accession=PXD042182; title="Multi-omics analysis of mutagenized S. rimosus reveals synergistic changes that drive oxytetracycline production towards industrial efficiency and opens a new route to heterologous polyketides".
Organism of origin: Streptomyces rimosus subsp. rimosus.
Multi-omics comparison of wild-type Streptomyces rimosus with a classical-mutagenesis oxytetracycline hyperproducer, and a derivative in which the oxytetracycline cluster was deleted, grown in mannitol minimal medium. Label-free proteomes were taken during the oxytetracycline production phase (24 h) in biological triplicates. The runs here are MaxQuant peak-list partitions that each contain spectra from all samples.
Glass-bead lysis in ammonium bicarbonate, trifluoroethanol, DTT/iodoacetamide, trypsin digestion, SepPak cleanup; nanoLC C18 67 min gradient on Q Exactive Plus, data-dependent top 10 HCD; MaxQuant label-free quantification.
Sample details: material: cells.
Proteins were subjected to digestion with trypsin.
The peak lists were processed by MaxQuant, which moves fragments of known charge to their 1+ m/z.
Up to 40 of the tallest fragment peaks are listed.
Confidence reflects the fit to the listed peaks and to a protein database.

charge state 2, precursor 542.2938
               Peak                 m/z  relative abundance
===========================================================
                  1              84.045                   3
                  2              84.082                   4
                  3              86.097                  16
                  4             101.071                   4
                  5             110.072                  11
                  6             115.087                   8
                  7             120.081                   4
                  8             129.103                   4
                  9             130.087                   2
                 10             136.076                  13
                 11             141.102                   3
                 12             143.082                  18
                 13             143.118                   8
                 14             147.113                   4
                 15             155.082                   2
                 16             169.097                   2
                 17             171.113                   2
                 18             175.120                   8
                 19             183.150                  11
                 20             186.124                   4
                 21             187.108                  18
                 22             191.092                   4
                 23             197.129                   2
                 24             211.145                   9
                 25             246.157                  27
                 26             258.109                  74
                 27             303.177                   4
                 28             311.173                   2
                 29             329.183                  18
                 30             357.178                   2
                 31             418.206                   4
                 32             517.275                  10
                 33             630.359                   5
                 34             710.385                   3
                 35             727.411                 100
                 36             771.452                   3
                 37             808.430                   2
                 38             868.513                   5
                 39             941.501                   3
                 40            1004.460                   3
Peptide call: AADVPIVGDAR
Certainty: 99%
Modifications: none | Formula: C46H78N14O16 | Share of listed intensity explained: 74% | Bond coverage: 8 of 10 | Species: Streptomyces rimosus | Order not shown by the fragments: G8-D9
Assignments: {"imm L/I": 86.097, "a2": 115.087, "b2": 143.082, "y1": 175.120, "internal-PI-28": 183.150, "internal-VP": 197.129, "internal-PI": 211.145, "y2": 246.157, "b3": 258.109, "a4": 329.183, "b4": 357.178, "y4": 418.206, "y5": 517.275, "y6": 630.359, "y7-17": 710.385, "y7": 727.411, "y9": 941.501}